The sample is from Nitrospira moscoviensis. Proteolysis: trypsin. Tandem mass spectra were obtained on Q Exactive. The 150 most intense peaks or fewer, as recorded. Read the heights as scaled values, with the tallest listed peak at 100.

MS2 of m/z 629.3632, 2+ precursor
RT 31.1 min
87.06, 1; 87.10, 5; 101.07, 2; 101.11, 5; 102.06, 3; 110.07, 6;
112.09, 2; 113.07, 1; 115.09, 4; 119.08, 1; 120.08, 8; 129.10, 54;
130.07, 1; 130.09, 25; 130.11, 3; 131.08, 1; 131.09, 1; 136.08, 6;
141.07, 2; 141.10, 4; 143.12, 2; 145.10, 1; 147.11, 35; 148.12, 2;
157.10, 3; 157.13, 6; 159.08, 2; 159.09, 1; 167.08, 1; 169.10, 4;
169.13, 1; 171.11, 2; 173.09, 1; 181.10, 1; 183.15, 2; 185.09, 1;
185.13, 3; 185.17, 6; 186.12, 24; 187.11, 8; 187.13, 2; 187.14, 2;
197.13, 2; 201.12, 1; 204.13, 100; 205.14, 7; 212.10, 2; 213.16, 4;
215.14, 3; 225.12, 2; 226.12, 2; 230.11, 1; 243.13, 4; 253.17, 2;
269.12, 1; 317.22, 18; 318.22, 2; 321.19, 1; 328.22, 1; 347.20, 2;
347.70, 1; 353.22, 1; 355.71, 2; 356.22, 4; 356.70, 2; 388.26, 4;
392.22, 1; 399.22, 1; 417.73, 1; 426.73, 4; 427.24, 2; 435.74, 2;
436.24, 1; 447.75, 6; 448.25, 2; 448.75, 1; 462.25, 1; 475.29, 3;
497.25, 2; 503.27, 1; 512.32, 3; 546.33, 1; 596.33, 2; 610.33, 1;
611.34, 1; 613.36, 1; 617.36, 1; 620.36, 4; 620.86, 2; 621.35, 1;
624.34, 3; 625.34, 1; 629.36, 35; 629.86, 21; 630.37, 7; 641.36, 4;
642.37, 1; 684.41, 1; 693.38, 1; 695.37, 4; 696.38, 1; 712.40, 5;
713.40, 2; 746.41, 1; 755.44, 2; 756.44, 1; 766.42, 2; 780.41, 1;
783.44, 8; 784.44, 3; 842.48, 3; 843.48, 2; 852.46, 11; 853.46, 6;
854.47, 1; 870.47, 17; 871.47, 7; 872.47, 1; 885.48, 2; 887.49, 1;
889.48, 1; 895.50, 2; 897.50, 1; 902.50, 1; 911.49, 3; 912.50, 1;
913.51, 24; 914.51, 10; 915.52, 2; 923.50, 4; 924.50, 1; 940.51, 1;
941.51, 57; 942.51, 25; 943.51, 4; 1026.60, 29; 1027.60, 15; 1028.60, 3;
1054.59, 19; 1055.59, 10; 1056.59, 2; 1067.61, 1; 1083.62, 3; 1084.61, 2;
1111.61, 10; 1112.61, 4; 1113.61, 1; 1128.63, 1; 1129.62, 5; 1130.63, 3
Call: (+27.99)-TLLREAASAIGK (85%)
PTMs: formylation on the N-terminus
Mass error: +2.4 ppm
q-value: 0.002
Source protein: Small ribosomal subunit protein bS20 (rpsT, A0A0K2GK23)
Residues: 50-61
Taxon: Nitrospira moscoviensis
Fragment assignments: Imm-K 101.11, a1 102.06, Imm-R-NH3 112.09, y1-H2O 129.10, y1-NH3 130.09, y1-H2O isotope 130.11, internal AS-CO 131.08, y1-NH3 isotope 131.09, internal AS-H2O 141.07, internal IG-CO 143.12, y1 147.11, y1 isotope 148.12, internal AI-CO 157.13, internal AS 159.08, internal IG 171.11, internal AI 185.13, y2-H2O 186.12, y2-NH3 187.11, y2-H2O isotope 187.13, y2 204.13, y2 isotope 205.14, internal AAS-H2O 212.10, a2 215.14, b2-H2O 225.12, internal AAS 230.11, b2 243.13, y3 317.22, y3 isotope 318.22, a3 328.22, b3 356.22, b6(2+) 356.70, y4 388.26, b7(2+) 392.22, b8-H2O(2+) 426.73, b8-H2O(2+) isotope 427.24, b8(2+) 435.74, b8(2+) isotope 436.24, b9-H2O(2+) 462.25, y5 475.29, b4 512.32, y6 546.33, a5 613.36, y7 617.36, parent-H2O(2+) 620.36, parent-H2O(2+) isotope 620.86, b5-NH3 624.34, b5-NH3 isotope 625.34, parent(2+) 629.36, parent(2+) isotope 629.86, parent(2+) 2nd isotope 630.37, b5 641.36, b5 isotope 642.37, a6 684.41, b6-NH3 695.37, b6-NH3 isotope 696.38, b6 712.40, b6 isotope 713.40, y8 746.41, a7 755.44, a7 isotope 756.44, b7-NH3 766.42, b7 783.44, b7 isotope 784.44, a8 842.48, a8 isotope 843.48, b8-H2O 852.46, b8-H2O isotope 853.46, b8-H2O 2nd isotope 854.47, b8 870.47, b8 isotope 871.47, b8 2nd isotope 872.47, y9-NH3 885.48, y9 902.50, a9 913.51, a9 isotope 914.51, a9 2nd isotope 915.52, b9-H2O 923.50, b9-H2O isotope 924.50, b9 941.51, b9 isotope 942.51, b9 2nd isotope 943.51, a10 1026.60, a10 isotope 1027.60, a10 2nd isotope 1028.60, b10 1054.59, b10 isotope 1055.59, b10 2nd isotope 1056.59, a11 1083.62, b11 1111.61, b11 isotope 1112.61, b11 2nd isotope 1113.61